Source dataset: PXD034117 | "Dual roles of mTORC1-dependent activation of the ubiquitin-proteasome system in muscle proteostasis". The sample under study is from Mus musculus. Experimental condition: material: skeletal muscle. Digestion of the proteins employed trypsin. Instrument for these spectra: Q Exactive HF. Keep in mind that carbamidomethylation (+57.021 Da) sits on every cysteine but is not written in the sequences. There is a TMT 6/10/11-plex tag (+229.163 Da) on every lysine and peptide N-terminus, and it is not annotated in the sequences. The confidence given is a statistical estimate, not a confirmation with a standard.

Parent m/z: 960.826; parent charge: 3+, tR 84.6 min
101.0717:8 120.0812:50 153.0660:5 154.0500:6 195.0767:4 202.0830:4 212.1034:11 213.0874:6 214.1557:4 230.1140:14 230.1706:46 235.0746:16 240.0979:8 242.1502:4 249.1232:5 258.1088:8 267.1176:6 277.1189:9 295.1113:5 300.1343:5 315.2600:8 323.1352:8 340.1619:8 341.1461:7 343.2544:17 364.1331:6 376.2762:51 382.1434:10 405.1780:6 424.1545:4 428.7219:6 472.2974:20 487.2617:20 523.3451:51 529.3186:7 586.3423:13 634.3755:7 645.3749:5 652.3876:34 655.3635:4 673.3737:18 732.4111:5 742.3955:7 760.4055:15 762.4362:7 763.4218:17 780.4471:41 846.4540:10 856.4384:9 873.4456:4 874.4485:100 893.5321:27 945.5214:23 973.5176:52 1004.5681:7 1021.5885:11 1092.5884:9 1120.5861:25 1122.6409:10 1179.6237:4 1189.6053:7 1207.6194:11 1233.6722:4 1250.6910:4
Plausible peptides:
* IEGGSSNVFSM[Oxidation]FEQTQIQEFK, 0.99
Matched intensity: 92%
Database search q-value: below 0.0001
Measured neutral mass: 2879.456 Da
Residues the ladder does not order: M11-E13
Peak labels: Imm-Q at 101.07 | Imm-F at 120.08 | int. SN at 202.08 | int. QT-H2O at 212.10 | int. QI-CO at 214.16 | int. QT at 230.11 | cleaved tag at 230.17 | int. SM[Oxidation] at 235.07 | int. EQ-H2O at 240.10 | int. QI at 242.15 | int. FE-CO at 249.12 | int. EQ at 258.11 | int. M[Oxidation]F-CO at 267.12 | int. FE at 277.12 | int. M[Oxidation]F at 295.11 | a1+ at 315.26 | b1+ at 343.25 | int. FSM[Oxidation]-H2O at 364.13 | y1+ at 376.28 | int. FSM[Oxidation] at 382.14 | int. FEQ at 405.18 | int. M[Oxidation]FE at 424.15 | b2+ at 472.30 | y2+ at 523.35 | b3+ at 529.32 | b4+ at 586.34 | y3-H2O+ at 634.38 | a5+ at 645.37 | y3+ at 652.39 | b5-H2O+ at 655.36 | b5+ at 673.37 | a6+ at 732.41 | b6-H2O+ at 742.40 | b6+ at 760.41 | y4-H2O+ at 762.44 | y4-NH3+ at 763.42 | y4+ at 780.45 | a7+ at 846.45 | b7-H2O+ at 856.44 | b7+ at 874.45 | y5+ at 893.53 | a8+ at 945.52 | b8+ at 973.52 | y6-NH3+ at 1004.57 | y6+ at 1021.59 | a9+ at 1092.59 | b9+ at 1120.59 | y7+ at 1122.64 | a10+ at 1179.62 | b10-H2O+ at 1189.61 | b10+ at 1207.62 | y8-NH3+ at 1233.67 | y8+ at 1250.69